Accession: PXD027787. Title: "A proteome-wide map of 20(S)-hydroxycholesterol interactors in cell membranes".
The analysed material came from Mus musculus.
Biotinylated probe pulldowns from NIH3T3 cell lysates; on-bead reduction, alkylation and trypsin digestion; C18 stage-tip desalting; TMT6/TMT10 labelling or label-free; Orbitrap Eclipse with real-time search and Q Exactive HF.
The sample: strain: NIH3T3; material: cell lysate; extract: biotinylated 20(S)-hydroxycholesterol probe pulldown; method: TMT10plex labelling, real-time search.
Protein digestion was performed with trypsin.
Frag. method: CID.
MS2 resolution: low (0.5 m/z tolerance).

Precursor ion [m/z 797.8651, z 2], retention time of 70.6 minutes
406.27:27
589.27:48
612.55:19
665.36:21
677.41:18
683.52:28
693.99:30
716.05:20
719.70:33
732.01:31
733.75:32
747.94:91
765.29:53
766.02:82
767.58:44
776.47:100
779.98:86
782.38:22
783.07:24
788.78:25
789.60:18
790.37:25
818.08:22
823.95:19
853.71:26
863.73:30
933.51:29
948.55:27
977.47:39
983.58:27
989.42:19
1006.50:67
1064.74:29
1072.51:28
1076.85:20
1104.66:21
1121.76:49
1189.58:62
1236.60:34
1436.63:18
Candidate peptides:
1) [TMT6plex]-EDDSSLTPDAC[Carbamidomethyl]R (confidence 99%)
PTMs: a TMT 6/10/11-plex tag on the N-terminus and carbamidomethylation on C11
Calculated monoisotopic mass: 1593.7144 Da
Explained intensity: 22%
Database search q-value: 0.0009
Protein match: Endoplasmic reticulum-Golgi intermediate compartment protein 2 (Ergic2, Q9CR89)
Location: 160-171
Organism: Mus musculus
Neutral mass: 1593.716 Da
Ions assigned:
y3: 406.27
b3: 589.27
p-18^2+: 788.78
b7: 977.47
y9-17: 989.42
y9: 1006.50
b9: 1189.58
y11: 1236.60